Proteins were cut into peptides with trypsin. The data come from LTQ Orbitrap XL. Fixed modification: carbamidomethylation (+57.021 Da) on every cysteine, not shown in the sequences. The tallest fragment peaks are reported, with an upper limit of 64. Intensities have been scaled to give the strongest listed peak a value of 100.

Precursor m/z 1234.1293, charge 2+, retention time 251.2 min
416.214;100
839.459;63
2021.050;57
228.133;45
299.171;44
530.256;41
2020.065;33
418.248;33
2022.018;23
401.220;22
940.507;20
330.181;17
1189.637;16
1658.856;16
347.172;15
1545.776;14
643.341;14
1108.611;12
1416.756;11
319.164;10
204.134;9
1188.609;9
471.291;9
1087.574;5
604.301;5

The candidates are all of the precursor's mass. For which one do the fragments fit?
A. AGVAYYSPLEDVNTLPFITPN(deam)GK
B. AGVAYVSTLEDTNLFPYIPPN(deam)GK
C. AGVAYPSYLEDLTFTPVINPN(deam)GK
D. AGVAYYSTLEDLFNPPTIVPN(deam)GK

The answer is C, AGVAYPSYLEDLTFTPVINPN(deam)GK. The b and y ion matches total 8 for A, 5 for B, 12 for C and 5 for D.

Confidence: 90%
Labelled peaks: y2 (204.134), b3 (228.133), b4 (299.171), y3 (319.164), y4 (416.214), y5 (530.256), y6 (643.341), y8 (839.459), y9 (940.507), y10 (1087.574), y14 (1545.776), y15 (1658.856)